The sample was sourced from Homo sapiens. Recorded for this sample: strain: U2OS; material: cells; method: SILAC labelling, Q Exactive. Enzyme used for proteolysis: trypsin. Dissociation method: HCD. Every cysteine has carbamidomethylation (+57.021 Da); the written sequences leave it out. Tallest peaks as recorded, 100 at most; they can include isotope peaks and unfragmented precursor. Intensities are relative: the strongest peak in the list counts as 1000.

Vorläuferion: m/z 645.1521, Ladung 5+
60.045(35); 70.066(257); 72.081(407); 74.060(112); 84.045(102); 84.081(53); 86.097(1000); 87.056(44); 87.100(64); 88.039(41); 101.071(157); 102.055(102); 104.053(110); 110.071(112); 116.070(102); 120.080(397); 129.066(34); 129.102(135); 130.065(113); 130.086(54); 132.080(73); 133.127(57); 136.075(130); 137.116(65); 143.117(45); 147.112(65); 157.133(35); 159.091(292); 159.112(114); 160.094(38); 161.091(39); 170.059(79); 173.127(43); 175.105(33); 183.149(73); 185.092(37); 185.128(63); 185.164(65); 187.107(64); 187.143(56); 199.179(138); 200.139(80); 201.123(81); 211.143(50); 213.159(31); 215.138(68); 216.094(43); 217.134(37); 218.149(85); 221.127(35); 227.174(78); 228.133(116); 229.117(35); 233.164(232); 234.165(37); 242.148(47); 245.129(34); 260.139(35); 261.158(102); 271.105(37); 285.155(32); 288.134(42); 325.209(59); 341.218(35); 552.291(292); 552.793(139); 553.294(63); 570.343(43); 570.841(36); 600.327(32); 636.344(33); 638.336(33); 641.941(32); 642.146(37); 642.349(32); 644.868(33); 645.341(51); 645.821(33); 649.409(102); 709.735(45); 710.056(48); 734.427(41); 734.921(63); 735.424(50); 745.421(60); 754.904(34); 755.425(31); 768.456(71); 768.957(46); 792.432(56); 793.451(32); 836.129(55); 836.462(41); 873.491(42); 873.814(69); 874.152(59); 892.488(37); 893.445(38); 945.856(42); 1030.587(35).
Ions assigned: immonium L/I 86.097, immonium V 72.081, immonium F 120.080, immonium W 159.091, immonium P 70.066, immonium Q 101.071, internal LL-CO 199.179, y1-H2O 129.102, immonium H 110.071, y1(2+) 74.060, immonium E-H2O 84.045, immonium E 102.055, y2 218.149, y2-NH3 201.123, y2-H2O 200.139, internal LL 227.174, internal PI-CO 183.149, y1 147.112, immonium L/I+i 87.100, y13(2+) 734.921, internal IA 185.128, y14(2+) 792.432, y1-NH3 130.086, immonium K-NH3 84.081, internal PI 211.143, y13(2+)+i 735.424, internal QL 242.148, y19(3+) 709.735, immonium N 87.056, y10(2+) 570.343, b2 288.134, y23(3+) 873.491, immonium D 88.039, immonium W+i 160.094, internal PF-CO 217.134, y16(2+) 892.488, y10(2+)+i 570.841, immonium S 60.045, internal IA-CO 157.133, a2 260.139, internal PF 245.129, y20(3+) 755.425
Candidate peptides: {"WTTSQLLQHPFVTVDSNKPIRELIAEAK": "90%"}
Chemical formula: C146H233N39O43 | Mass error: -0.1 ppm | Taxon: Homo sapiens | Measured neutral mass: 3220.724 Da